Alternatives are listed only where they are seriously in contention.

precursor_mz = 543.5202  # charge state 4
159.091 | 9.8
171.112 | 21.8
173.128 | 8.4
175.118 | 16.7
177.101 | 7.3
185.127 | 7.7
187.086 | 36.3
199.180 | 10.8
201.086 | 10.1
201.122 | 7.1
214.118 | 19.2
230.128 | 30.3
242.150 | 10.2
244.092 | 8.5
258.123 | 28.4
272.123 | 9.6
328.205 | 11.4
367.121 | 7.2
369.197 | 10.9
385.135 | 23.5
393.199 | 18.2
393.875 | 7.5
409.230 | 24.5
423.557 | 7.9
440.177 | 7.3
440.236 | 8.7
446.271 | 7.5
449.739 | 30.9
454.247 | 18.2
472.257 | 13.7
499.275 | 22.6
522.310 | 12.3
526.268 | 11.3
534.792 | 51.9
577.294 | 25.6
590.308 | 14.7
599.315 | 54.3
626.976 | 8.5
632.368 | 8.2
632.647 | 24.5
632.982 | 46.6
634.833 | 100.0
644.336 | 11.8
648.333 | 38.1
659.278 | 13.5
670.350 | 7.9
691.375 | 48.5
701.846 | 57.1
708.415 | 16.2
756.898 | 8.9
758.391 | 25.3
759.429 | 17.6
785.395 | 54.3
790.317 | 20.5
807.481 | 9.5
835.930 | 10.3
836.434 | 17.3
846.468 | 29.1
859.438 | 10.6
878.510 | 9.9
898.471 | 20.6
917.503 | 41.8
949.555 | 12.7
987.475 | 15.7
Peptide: AWQDTGMLAEAVLHAHAHGR [0.99]
Molecular formula: C94H143N31O27S | Calculated monoisotopic mass: 2170.0490 Da | Explained intensity: 55% | Neutral mass: 2170.052 Da
Matched peaks: 159.091 immonium W | 171.112 internal AV | 175.118 y1 | 185.127 internal LA | 201.086 internal AE | 230.128 a2 | 244.092 internal QD | 258.123 b2 | 272.123 internal AEA | 369.197 y3 | 393.199 y7 2+ | 423.557 y12 3+ | 440.236 y4 | 449.739 y8 2+ | 499.275 y9 2+ | 534.792 y10 2+ | 577.294 y5 | 590.308 y11-H2O 2+ | 599.315 y11 2+ | 634.833 y12 2+ | 648.333 y6 | 659.278 b6 | 691.375 y13 2+ | 756.898 y14 2+ | 785.395 y7 | 790.317 b7 | 835.930 y16 2+ | 836.434 y16 2+ M+1 | 898.471 y8

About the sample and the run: organism=Arabidopsis thaliana. The sample was digested using trypsin.